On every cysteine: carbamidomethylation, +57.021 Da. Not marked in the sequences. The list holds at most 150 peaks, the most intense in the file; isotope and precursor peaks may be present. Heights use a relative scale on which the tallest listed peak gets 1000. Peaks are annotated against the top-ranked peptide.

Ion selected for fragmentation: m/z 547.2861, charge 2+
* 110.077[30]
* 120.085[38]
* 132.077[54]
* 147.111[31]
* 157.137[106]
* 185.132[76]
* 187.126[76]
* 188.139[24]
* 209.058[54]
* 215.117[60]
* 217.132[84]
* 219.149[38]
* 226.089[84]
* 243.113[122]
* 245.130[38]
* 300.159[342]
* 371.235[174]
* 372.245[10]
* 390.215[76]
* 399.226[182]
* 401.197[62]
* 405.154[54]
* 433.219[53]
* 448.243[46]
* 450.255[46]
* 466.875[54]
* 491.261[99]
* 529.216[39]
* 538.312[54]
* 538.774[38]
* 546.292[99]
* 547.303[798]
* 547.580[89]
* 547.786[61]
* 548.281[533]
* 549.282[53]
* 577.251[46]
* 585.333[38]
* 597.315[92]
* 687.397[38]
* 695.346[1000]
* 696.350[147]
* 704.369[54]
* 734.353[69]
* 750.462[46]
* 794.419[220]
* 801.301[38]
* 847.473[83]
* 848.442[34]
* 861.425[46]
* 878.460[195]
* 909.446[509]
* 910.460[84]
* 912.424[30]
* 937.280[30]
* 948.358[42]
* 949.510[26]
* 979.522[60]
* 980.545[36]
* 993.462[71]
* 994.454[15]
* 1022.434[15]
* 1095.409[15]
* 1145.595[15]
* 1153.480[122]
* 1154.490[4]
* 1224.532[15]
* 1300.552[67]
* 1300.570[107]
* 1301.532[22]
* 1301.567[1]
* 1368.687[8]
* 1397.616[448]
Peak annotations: 390.215 = y(4); 491.261 = y(5); 695.346 = y(7); 794.419 = y(8); 909.446 = y(9); 185.132 = b(2); 300.159 = b(3); 399.226 = b(4); 704.369 = b(7); 245.130 = y(2)-NH3; 157.137 = a(2); 538.774 = precursor-NH3++; 120.085 = Imm-F; 696.350 = y(7) isotope
Proposed peptides:
1. ALDVFGTGASR (prob. 0.99)
Modified residues: none; Elemental formula: C47H76N14O16; Matched intensity: 38%; Bonds covered: 5 of 10; Residues whose order the peaks leave open: A1-L2, F5-G6, G8-R11

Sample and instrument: Digestion: trypsin.